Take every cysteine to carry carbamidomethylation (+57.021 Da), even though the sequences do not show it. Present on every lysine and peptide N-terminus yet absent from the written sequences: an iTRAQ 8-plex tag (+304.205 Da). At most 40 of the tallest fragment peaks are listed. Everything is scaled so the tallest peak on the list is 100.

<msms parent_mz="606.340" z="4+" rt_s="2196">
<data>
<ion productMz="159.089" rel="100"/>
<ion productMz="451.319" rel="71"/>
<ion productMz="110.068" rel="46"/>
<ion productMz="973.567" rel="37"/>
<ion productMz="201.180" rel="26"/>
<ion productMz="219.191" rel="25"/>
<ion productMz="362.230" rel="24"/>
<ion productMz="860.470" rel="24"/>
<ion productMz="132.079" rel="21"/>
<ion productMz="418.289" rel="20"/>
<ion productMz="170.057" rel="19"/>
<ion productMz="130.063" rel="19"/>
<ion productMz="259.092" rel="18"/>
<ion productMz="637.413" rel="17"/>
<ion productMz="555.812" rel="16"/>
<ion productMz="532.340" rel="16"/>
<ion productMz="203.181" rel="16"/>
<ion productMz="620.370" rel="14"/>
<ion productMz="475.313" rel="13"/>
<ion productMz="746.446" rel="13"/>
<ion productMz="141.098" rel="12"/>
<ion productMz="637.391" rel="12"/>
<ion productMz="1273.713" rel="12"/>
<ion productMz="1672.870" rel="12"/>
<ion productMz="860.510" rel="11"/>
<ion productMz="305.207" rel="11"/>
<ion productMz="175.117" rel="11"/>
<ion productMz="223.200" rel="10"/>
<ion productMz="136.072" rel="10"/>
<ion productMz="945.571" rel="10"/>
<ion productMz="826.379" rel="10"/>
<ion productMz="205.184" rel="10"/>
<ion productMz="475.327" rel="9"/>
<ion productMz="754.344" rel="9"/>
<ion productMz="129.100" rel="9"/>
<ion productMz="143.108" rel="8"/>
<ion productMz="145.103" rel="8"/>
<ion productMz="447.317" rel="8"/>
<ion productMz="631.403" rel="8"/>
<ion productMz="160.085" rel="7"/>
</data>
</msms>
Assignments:
159.089  imm(W)
451.319  y1
110.068  imm(H)
973.567  b7
362.230  b1
860.470  b6
555.812  b8++
532.340  b3
620.370  y2-NH3
475.313  b2
746.446  b5
637.391  y2
1672.870  b13
447.317  a2
631.403  b4
Top candidate: GIGVDNLHYLNDGLWK
Confidence: 0.99
Mods: only the fixed ones | Chemical formula: C97[13C]14H172N28[15N]2O30 | Calculated mass: 2421.3266 Da | Share of listed intensity explained: 55% | Bonds covered: 11 of 15 | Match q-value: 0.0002 | Species: Arachis hypogaea | Neutral mass: 2421.331 Da | Residues whose order the peaks leave open: Y9-G13

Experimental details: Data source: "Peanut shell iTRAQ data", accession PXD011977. The sample was prepared from Arachis hypogaea. Sample conditions: run type: fraction series; material: shell; extract: high-pH reversed-phase peptide fraction; itraq channels: mixed treatment conditions. Digestion of the proteins employed trypsin. Instrument for these spectra: TripleTOF 5600.